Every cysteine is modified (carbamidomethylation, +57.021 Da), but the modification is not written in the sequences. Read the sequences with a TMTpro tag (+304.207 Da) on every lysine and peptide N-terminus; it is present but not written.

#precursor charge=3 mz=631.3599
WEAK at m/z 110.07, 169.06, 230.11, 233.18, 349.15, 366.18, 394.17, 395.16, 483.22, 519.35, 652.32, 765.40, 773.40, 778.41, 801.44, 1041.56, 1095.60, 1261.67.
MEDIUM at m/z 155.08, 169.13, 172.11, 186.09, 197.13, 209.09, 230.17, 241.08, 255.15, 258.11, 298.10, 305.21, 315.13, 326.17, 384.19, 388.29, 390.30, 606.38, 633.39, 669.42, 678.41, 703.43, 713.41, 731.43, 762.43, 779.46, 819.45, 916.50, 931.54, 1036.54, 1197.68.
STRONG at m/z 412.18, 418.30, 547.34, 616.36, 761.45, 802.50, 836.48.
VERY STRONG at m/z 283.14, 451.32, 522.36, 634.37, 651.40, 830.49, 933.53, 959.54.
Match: LESPVEPGQEAK
Probability: 99%
Modified residues: only the fixed ones
Molecular formula: C71[13C]14H140N16[15N]4O27
Calculated mass: 1891.0548 Da
Precursor mass error: +1.6 ppm
Intensity explained: 86%
Bonds covered: 11 of 11
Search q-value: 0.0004
Protein match: Protein-glutamine gamma-glutamyltransferase 2 (TGM2, A0A9F3QUC0)
Organism: Python bivittatus
Neutral mass: 1891.058 Da
Fragment annotation:
451.32  y1
522.36  y2
651.40  y3
779.46  y4
836.48  y5
933.53  y6
418.30  b1
547.34  b2
634.37  b3
731.43  b4
830.49  b5
959.54  b6
633.39  y3-18
761.45  y4-18
762.43  y4-17
819.45  y5-17
916.50  y6-17
616.36  b3-18
713.41  b4-18
1095.60  b8-18
390.30  a1
519.35  a2
606.38  a3
703.43  a4
802.50  a5
931.54  a6
155.08  internal PG
169.13  internal PV-28
186.09  internal GQ
197.13  internal PV
230.11  internal QE-28
258.11  internal QE
283.14  internal PGQ
315.13  internal GQE
326.17  internal PVE
412.18  internal EPGQ
483.22  internal PGQEA
305.21  intact tag

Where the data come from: The sample was taken from Python bivittatus. Conditions of this sample: material: heart ventricle tissue; mixed: pooled feeding timepoints (TMT multiplex). The peptides come from proteins digested with trypsin. Run on Q Exactive HF-X. Multiply charged fragments may be listed at their singly charged m/z, since the data were charge-deconvoluted.